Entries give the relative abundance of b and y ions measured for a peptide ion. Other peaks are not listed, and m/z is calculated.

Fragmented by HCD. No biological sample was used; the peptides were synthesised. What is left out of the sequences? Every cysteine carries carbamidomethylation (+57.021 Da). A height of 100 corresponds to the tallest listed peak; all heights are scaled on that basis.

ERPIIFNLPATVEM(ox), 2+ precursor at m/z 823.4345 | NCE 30
166.053 2 y1
286.151 16 b2
435.745 9 b7^2
492.287 24 b8^2
495.212 9 y4
496.288 11 b4
540.814 8 b9^2
576.332 11 b10^2
609.372 29 b5
663.302 70 y6
756.440 11 b6
776.386 8 y7
870.483 35 b7
983.567 100 b8
1151.657 43 b10
1351.773 10 b12

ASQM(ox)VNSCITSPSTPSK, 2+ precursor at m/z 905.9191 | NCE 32
147.113 6 y1
234.145 8 y2
287.135 17 b3
331.198 94 y3
432.245 15 y4
434.170 39 b4
519.277 4 y5
533.239 15 b5
616.330 100 y6
647.282 5 b6
703.362 39 y7
734.314 6 b7
804.410 47 y8
826.885 2 y15^2
894.344 2 b8
917.494 13 y9
1007.428 5 b9
1077.525 23 y10
1164.557 28 y11
1278.599 52 y12
1377.668 18 y13
1524.703 4 y14

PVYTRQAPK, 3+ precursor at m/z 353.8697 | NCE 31
147.113 28 y1
197.128 26 b2
244.166 63 y2
309.174 6 b5^2
315.203 6 y3
350.709 13 y6^2
360.192 6 b3
373.203 31 b6^2
408.722 16 b7^2
432.240 100 y7^2
443.261 3 y4
457.248 11 b8^2
481.775 77 y8^2
599.362 7 y5
617.341 5 b5
700.410 40 y6
745.399 5 b6
816.436 6 b7
863.473 22 y7

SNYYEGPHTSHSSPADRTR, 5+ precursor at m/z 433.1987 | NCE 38
175.119 39 y1
202.082 58 b2
216.638 57 y3^2
239.133 2 y6^3
276.167 28 y2
309.670 6 y5^2
342.841 8 y9^3
358.196 59 y6^2
371.851 2 y10^3
401.712 33 y7^2
432.268 36 y3
445.228 100 y8^2
451.220 16 y12^3
483.571 3 y13^3
502.578 5 y14^3
513.757 39 y9^2
557.273 58 y10^2
607.797 83 y11^2
676.327 30 y12^2
715.385 16 y6
724.853 7 y13^2
753.364 10 y14^2
802.417 6 y7
889.449 9 y8
899.417 2 y16^2

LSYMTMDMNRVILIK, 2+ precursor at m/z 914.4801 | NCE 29
147.113 100 y1
201.123 12 b2
260.197 80 y2
364.187 54 b3
373.281 64 y3
486.365 14 y4
622.267 75 b10^2
667.370 20 y11^2
671.801 32 b11^2
728.343 38 b12^2
732.890 22 y12^2
814.422 18 y13^2
857.938 16 y14^2
986.618 45 y8
1101.645 56 y9
1232.685 57 y10
1333.733 77 y11
1342.595 18 b11
1455.679 89 b12
1464.774 21 y12
1568.763 88 b13
1681.847 19 b14

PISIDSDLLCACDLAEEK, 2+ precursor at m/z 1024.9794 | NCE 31
147.113 19 y1
211.144 78 b2
276.155 23 y2
298.176 100 b3
405.198 18 y3
411.260 13 b4
476.235 38 y4
526.287 47 b5
589.319 46 y5
704.346 25 y6
728.346 41 b7
841.430 20 b8
864.377 39 y7
935.414 50 y8
954.514 12 b9
1095.445 97 y9
1208.529 63 y10
1321.613 25 y11
1436.640 21 y12
1523.672 34 y13
1638.699 39 y14
1751.783 10 y15
1838.815 37 y16

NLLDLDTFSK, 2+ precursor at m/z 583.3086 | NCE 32
147.113 4 y1
228.134 43 b2
234.145 13 y2
341.218 19 b3
381.213 15 y3
456.245 3 b4
482.261 22 y4
597.288 16 y5
710.372 29 y6
825.399 71 y7
938.483 100 y8
1051.567 2 y9

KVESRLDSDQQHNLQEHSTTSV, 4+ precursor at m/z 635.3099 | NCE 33
118.086 55 y1
205.118 100 y2
228.171 8 b2
306.166 18 y3
357.213 8 b3
407.214 6 y4
414.732 16 b7^2
475.236 20 b12^3
501.249 14 y9^2
513.250 49 b13^3
515.762 41 b9^2
550.945 12 b14^3
558.270 6 y10^2
579.791 49 b10^2
593.631 6 b15^3
626.799 47 y11^2
631.305 55 y6
636.645 22 b16^3
643.820 33 b11^2
682.331 49 b17^3
711.342 26 b18^3
712.350 33 b12^2
728.009 14 y19^3
745.025 10 b19^3
769.371 27 b13^2
771.023 27 y20^3
804.046 24 y21^3
825.913 26 b14^2
828.457 10 b7
889.943 14 b15^2
954.464 35 b16^2
1001.490 10 y9
1030.516 16 b9
1115.533 8 y10
1158.575 10 b10

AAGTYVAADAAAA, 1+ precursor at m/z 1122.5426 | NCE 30
143.081 22 b2
200.103 15 b3
301.151 63 b4
464.214 74 b5
563.282 100 b6
634.320 91 b7
705.357 43 b8
820.384 88 b9
891.421 66 b10

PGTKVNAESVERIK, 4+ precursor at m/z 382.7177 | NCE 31
147.113 60 y1
155.081 17 b2
208.653 7 y3^2
242.150 4 b5^2
256.129 9 b3
260.197 7 y2
322.708 10 y5^2
334.690 7 b7^2
366.224 29 y6^2
384.224 12 b4
399.211 8 b8^2
416.298 28 y3
423.558 16 b12^3
424.914 10 y11^3
430.745 13 y7^2
442.727 19 b9^2
458.596 4 y12^3
461.253 4 b13^3
466.264 23 y8^2
477.604 32 y13^3
483.293 11 b5
523.285 22 y9^2
545.341 100 y4
572.820 23 y10^2
634.833 4 b12^2
636.867 14 y11^2
644.409 34 y5
668.373 5 b7
731.441 78 y6
860.484 18 y7
931.521 6 y8

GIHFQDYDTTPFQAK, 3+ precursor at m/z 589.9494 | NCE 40
147.113 13 y1
171.113 3 b2
218.150 18 y2
295.668 27 y5^2
308.172 71 b3
346.208 20 y3
349.666 2 b6^2
455.240 17 b4
493.277 38 y4
583.299 11 b5
590.330 100 y5
691.377 11 y6
698.326 39 b6
792.425 7 y7
861.389 6 b7
907.452 2 y8
976.416 10 b8

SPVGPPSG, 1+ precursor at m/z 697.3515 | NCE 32
163.071 1 y2
185.092 7 b2
260.124 17 y3
284.160 5 b3
341.182 7 b4
357.177 100 y4
414.198 39 y5
438.235 8 b5
513.267 2 y6
610.320 7 y7
622.320 3 b7